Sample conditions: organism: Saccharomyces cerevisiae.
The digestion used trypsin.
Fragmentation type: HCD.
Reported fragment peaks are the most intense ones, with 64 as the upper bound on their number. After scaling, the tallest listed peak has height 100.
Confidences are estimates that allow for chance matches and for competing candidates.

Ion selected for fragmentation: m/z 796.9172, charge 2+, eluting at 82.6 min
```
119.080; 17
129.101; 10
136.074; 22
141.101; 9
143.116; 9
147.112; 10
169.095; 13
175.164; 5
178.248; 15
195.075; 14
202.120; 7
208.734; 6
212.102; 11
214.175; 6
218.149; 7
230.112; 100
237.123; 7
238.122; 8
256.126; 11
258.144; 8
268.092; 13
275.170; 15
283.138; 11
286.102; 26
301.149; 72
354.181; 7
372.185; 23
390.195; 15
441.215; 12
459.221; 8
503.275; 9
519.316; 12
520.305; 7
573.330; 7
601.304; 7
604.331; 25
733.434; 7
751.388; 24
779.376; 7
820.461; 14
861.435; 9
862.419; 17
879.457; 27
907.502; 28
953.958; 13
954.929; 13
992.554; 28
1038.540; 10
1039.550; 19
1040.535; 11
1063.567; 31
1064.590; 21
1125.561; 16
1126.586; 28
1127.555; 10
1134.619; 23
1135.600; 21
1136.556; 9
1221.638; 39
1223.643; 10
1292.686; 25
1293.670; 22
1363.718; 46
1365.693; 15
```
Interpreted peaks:
y1 +K 147.112
y2 +Q 275.170
y3 +D 390.195
y4 +I 503.275
y5 +T 604.331
y6 +F 751.388
y7 +Q 879.457
y8 +I 992.554
y9 +A 1063.567
y10 +A 1134.619
y11 +S 1221.638
y12 +A 1292.686
y13 +A 1363.718
b2 +TQ 230.112
b3 +A 301.149
b4 +A 372.185
b5 +S 459.221
b7 +AA 601.304
y1-18 129.101
y2-17 258.144
y7-18 861.435
y7-17 862.419
b2-18 212.102
b3-18 283.138
b4-18 354.181
b5-18 441.215
a2 202.120
Candidate sequences:
1. TQAASAAIQFTIDQK 99%
PTMs: none
Chemical formula: C69H113N19O24
Intensity explained: 56%
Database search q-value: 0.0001
Precursor neutral mass: 1591.820 Da
Residues the ladder does not order: T1-Q2